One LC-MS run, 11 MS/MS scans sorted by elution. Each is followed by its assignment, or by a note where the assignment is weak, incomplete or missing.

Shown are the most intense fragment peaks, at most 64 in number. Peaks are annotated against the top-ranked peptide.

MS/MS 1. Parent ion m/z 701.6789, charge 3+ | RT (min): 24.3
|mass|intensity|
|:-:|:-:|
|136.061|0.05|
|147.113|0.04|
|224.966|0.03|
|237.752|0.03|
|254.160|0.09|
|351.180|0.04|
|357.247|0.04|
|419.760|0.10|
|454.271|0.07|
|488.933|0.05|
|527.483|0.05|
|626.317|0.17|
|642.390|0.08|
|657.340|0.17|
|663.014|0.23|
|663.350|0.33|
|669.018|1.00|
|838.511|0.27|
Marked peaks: 147.11 y1 | 357.25 y3 | 642.39 y5 | 838.51 y7 | 419.76 y7²⁺ | 254.16 b2 | 454.27 y8-H3PO4²⁺ | 351.18 b3-NH3 | 669.02 parent-H3PO4³⁺
Best candidate: RPNKQEESES[Phospho]PVERPLK, good
PTMs: phosphorylation on S10
Calculated mass: 2102.0157 Da
Share of listed intensity explained: 61%

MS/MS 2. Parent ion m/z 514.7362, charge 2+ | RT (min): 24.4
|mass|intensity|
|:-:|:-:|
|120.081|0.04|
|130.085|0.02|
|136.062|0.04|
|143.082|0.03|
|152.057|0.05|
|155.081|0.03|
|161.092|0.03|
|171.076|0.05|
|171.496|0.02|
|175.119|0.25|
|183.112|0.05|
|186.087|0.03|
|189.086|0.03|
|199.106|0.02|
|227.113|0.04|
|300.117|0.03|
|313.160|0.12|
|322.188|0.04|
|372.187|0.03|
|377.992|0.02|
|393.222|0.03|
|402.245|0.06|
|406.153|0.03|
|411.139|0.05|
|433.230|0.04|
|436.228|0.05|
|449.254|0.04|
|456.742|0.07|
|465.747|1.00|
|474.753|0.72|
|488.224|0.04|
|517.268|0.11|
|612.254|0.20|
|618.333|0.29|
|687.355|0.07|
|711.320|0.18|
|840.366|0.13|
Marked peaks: 175.12 y1 | 322.19 y2 | 393.22 y3 | 618.33 y5 | 411.14 b3 | 687.36 y6-H3PO4 | 227.11 b2-NH3 | 313.16 b3-H3PO4 | 465.75 parent-H3PO4²⁺ | 120.08 Imm-F
Best candidate: SRS[Phospho]PQAFR, good
PTMs: phosphorylation on S3
Calculated mass: 1027.4600 Da
Share of listed intensity explained: 47%

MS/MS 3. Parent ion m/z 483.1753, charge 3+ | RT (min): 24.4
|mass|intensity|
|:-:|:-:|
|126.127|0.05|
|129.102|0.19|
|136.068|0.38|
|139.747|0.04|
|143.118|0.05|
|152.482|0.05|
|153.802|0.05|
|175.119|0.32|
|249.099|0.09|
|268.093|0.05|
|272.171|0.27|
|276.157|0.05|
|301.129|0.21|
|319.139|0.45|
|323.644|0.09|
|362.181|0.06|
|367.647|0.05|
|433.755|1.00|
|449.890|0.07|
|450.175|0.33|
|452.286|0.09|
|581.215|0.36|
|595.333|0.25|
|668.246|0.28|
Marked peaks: 175.12 y1 | 450.18 y3 | 581.22 y4 | 668.25 y5 | 301.13 b2
Best candidate: YHSQS[Phospho]PSMC[Carbamidomethyl]DR, good or YHS[Phospho]QSPSMC[Carbamidomethyl]DR, speculative
PTMs: phosphorylation on S5 and carbamidomethylation on C9
Calculated mass: 1446.5058 Da
Share of listed intensity explained: 31%

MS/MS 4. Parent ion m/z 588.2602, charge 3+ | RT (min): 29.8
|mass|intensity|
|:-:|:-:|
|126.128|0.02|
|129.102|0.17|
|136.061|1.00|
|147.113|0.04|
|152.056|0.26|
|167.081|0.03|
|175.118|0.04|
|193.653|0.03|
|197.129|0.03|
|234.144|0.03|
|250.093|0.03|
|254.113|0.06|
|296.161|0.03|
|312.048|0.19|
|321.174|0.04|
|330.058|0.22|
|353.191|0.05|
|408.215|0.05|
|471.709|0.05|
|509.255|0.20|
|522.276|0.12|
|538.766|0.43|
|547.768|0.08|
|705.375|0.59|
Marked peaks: 147.11 y1 | 234.14 y2 | 321.17 y3 | 509.26 y5 | 705.38 y7 | 353.19 y7²⁺ | 129.10 y1-H2O | 408.22 y8-H2O²⁺ | 167.08 b2-H3PO4 | 254.11 b3-H3PO4
Best candidate: S[Phospho]PSVS[Phospho]PSKQPVSTSSK, tentative or S[Phospho]PSVSPS[Phospho]KQPVSTSSK, speculative or SPS[Phospho]VS[Phospho]PSKQPVSTSSK, speculative

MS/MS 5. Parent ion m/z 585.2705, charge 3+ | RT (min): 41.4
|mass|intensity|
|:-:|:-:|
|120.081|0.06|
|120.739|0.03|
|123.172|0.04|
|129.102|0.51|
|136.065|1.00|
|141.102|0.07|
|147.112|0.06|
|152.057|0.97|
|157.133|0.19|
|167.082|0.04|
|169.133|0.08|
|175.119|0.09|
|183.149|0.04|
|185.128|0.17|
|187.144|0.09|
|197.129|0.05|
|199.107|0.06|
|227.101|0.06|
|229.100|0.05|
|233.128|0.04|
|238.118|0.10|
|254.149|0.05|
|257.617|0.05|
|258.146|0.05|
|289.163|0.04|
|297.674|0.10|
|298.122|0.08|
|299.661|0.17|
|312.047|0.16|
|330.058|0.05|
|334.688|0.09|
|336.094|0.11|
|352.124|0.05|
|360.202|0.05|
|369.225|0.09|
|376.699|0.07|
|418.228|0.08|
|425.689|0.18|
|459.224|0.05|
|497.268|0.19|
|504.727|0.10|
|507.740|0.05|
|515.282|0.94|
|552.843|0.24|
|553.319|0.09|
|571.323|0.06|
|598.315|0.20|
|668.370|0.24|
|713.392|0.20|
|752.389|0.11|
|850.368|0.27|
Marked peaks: 147.11 y1 | 418.23 y4 | 515.28 y5 | 258.15 y5²⁺ | 850.37 y8 | 425.69 y8²⁺ | 185.13 b2 | 352.12 b3 | 129.10 y1-H2O | 497.27 y5-H2O | 598.32 y6-H3PO4 | 299.66 y6-H3PO4²⁺ | 752.39 y8-H3PO4 | 376.70 y8-H3PO4²⁺ | 254.15 b3-H3PO4 | 157.13 a2 | 336.09 AS[Phospho]P internal | 553.32 PMKPV internal
Best candidate: LAS[Phospho]PMKPVPGT[Phospho]PPSSK, good
PTMs: phosphorylation on S3 and phosphorylation on T11
Calculated mass: 1752.7923 Da
Share of listed intensity explained: 43%

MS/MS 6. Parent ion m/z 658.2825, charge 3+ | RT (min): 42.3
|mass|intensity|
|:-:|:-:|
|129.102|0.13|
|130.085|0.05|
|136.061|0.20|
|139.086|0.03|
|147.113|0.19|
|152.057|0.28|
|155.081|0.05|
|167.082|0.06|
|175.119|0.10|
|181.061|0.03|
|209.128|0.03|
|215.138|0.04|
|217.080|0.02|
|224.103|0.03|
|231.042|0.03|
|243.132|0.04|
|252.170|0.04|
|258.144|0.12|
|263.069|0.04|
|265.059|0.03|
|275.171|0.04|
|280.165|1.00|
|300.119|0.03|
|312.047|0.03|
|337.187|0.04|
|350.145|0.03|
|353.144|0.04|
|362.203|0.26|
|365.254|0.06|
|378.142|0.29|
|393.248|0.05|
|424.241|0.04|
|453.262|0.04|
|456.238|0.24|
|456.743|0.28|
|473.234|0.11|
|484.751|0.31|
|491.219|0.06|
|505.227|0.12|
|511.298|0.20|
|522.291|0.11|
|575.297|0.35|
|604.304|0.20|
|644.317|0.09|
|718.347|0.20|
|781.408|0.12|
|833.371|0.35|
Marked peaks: 147.11 y1 | 275.17 y2 | 362.20 y3 | 604.30 y5 | 718.35 y6 | 833.37 y7 | 265.06 b2 | 378.14 b3 | 129.10 y1-H2O | 130.09 y1-NH3 | 258.14 y2-NH3 | 473.23 y4-NH3 | 167.08 b2-H3PO4 | 280.17 b3-H3PO4 | 393.25 b4-H3PO4 | 522.29 b5-H3PO4 | 781.41 b8-H3PO4 | 350.15 a3 | 215.14 IE-CO internal | 217.08 ES internal | 243.13 IE internal | 263.07 M[Oxidation]D internal
Best candidate: S[Phospho]PLIESTANM[Oxidation]DNNQSQK, firm
PTMs: phosphorylation on S1 and oxidation on M10
Calculated mass: 1971.8245 Da
Share of listed intensity explained: 56%

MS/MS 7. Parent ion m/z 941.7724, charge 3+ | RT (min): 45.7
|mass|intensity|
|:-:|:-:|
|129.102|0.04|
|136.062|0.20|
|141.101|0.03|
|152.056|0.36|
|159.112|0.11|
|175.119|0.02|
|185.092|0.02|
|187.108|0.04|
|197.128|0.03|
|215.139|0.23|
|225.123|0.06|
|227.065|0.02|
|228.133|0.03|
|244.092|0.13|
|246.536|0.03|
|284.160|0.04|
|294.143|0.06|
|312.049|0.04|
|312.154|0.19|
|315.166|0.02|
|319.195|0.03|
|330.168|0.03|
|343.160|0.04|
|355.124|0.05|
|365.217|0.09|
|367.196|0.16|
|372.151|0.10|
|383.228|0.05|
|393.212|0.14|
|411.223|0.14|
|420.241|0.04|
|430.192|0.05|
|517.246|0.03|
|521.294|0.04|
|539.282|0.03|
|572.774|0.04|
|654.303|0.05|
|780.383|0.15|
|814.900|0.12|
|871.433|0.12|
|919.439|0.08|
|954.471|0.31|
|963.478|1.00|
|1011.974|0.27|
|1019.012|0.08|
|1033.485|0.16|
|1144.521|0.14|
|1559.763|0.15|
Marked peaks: 319.20 y3 | 420.24 y4 | 521.29 y5 | 919.44 y9 | 1033.49 y10 | 517.25 y10²⁺ | 1559.76 y15 | 780.38 y15²⁺ | 330.17 b3 | 129.10 y1-H2O | 1144.52 y11-NH3 | 572.77 y11-NH3²⁺ | 814.90 y16-H3PO4²⁺ | 871.43 y17-H3PO4²⁺ | 963.48 y19-H3PO4²⁺ | 225.12 b2-H2O | 312.15 b3-H2O | 411.22 b4-H2O | 539.28 b5-H2O | 654.30 b6-H2O | 215.14 a2 | 159.11 SV-CO internal | 185.09 PS internal | 187.11 SV internal | 228.13 VQ internal | 244.09 QD internal | 315.17 SVQ internal | 343.16 VQD internal | 372.15 QDQ internal | 430.19 SVQD internal
Best candidate: ELSVQDQPSLS[Phospho]PTSLQNSSSHTTTAK, good
PTMs: phosphorylation on S11
Calculated mass: 2822.2971 Da
Share of listed intensity explained: 63%

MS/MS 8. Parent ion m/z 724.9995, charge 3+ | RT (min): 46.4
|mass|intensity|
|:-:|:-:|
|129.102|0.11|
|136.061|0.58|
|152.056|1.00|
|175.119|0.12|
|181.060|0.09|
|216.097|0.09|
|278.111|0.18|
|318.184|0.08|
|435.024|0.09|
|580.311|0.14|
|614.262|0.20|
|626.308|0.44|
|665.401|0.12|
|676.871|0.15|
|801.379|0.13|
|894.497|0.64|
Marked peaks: 175.12 y1 | 894.50 y8 | 580.31 y11²⁺ | 216.10 b2 | 801.38 b7-H3PO4
Best candidate: QSPLT[Phospho]YEDHGAPFAGHLPR, speculative or QS[Phospho]PLTYEDHGAPFAGHLPR, speculative or QSPLTY[Phospho]EDHGAPFAGHLPR, speculative

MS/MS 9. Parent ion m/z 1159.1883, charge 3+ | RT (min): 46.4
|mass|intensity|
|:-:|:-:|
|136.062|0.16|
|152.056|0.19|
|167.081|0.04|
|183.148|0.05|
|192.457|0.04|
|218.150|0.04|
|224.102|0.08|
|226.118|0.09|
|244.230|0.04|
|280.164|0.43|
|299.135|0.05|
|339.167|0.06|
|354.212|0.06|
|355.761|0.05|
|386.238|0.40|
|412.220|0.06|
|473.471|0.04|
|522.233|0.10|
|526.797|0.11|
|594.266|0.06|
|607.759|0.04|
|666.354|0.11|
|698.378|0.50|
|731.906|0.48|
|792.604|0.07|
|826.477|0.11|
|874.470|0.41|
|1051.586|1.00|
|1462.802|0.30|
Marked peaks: 218.15 y2 | 386.24 y4 | 698.38 y7 | 826.48 y8 | 1051.59 y10 | 1462.80 y14 | 731.91 y14²⁺ | 874.47 y17²⁺ | 339.17 b4-H3PO4 | 226.12 PQ internal | 299.14 PSN internal | 354.21 PQK internal | 412.22 PSNI internal | 666.35 PQKPSQ internal
Best candidate: ATS[Phospho]PLC[Carbamidomethyl]TSTASMVSSS[Phospho]PSTPSNIPQKPSQPAAK, speculative or ATS[Phospho]PLC[Carbamidomethyl]TSTASMVS[Phospho]SSPSTPSNIPQKPSQPAAK, speculative or ATS[Phospho]PLC[Carbamidomethyl]TSTASMVSS[Phospho]SPSTPSNIPQKPSQPAAK, speculative or ATS[Phospho]PLC[Carbamidomethyl]TSTAS[Phospho]MVSSSPSTPSNIPQKPSQPAAK, speculative

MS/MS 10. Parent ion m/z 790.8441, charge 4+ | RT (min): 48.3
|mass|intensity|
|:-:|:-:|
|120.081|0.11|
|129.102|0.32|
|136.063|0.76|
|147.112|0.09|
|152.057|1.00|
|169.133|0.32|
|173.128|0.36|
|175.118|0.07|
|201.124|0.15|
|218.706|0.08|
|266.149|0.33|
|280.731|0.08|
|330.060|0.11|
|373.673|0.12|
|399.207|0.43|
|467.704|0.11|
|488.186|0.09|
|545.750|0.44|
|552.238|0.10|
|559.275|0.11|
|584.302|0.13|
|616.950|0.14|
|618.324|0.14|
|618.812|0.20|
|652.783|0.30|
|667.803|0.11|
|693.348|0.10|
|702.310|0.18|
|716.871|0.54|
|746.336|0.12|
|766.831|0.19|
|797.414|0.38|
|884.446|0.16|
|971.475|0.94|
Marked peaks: 147.11 y1 | 797.41 y7 | 399.21 y7²⁺ | 884.45 y8 | 971.48 y9 | 584.30 y11²⁺ | 667.80 y12²⁺ | 201.12 b2 | 129.10 y1-H2O | 618.81 y12-H3PO4²⁺ | 716.87 y14-H3PO4²⁺ | 467.70 b9-H2O²⁺ | 652.78 b13-H3PO4²⁺ | 766.83 b15-H3PO4²⁺ | 173.13 a2
Best candidate: SLGYHGSSYS[Phospho]PEGVEPVS[Phospho]PVSSPSLTHDK, tentative or SLGYHGS[Phospho]SYSPEGVEPVS[Phospho]PVSSPSLTHDK, speculative or SLGYHGSS[Phospho]YSPEGVEPVS[Phospho]PVSSPSLTHDK, speculative

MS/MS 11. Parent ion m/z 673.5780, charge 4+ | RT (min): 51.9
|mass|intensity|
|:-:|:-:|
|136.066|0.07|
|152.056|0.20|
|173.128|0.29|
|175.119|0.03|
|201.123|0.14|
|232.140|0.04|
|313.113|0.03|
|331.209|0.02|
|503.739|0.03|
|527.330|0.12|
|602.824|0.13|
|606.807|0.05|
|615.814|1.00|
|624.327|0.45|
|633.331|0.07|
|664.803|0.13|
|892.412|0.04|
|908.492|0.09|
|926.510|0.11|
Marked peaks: 175.12 y1 | 232.14 y2 | 331.21 y3 | 527.33 y5 | 503.74 y9²⁺ | 201.12 b2 | 908.49 y9-H3PO4 | 173.13 a2
Best candidate: SLLGDSAPTLHLNKGT[Phospho]PSQS[Phospho]PVVGR, speculative or SLLGDS[Phospho]APTLHLNKGTPSQS[Phospho]PVVGR, speculative or SLLGDSAPT[Phospho]LHLNKGTPSQS[Phospho]PVVGR, speculative or SLLGDSAPTLHLNKGT[Phospho]PS[Phospho]QSPVVGR, speculative

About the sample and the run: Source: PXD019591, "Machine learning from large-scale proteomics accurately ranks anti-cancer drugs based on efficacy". Sampled organism(s): Homo sapiens. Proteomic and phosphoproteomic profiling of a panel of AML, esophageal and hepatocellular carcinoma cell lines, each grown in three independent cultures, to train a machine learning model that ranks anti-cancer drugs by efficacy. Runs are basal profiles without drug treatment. The sample: material: cancer cell line. Protease used: trypsin. Acquisition instrument: Q Exactive Plus.